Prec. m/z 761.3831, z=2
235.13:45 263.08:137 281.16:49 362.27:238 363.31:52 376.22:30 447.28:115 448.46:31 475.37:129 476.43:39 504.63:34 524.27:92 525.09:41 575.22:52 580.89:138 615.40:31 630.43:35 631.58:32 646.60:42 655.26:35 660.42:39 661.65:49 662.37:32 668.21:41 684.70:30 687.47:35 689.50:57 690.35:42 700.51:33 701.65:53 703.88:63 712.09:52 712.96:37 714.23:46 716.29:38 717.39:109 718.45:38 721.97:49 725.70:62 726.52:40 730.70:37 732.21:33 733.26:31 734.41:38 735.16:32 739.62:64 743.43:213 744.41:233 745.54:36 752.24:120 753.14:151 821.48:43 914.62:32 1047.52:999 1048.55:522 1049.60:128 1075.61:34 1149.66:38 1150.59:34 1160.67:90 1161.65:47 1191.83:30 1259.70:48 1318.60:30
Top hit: VYVIPEGM(ox)GIDGAGK
Certainty: confident
Also possible: none close
Modifications: oxidation on M8
Matched intensity: 56%
Bonds covered: 7 of 14
Organism: Haloferax volcanii
Residues whose order the peaks leave open: P5-E6, G7-I10, D11-A13, G14-K15
Fragment ions:
a2	235.13
b2	263.08
b3	362.27
b3 13C	363.31
y5	447.28
y5 13C	448.46
b4	475.37
b4 13C	476.43
y11^2	524.27
y12^2	580.89
y13^2	630.43
y14^2	712.09
prec-18^2	752.24
y9	821.48
y11	1047.52
y11 13C	1048.55
b10	1075.61
y12	1160.67
y12 13C	1161.65
y13	1259.70
b13	1318.60

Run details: organism=Haloferax volcanii. Sample conditions: strain: H66; genotype: wild type; material: cells; extract: cytosolic fraction; medium: Hv-Ca medium with uracil; time: exponential phase (OD650 0.6-0.74). The proteins underwent trypsin digestion. The measurements used LTQ Orbitrap Velos as the mass spectrometer and CID for fragmentation. Fragment tolerance: 0.5 m/z.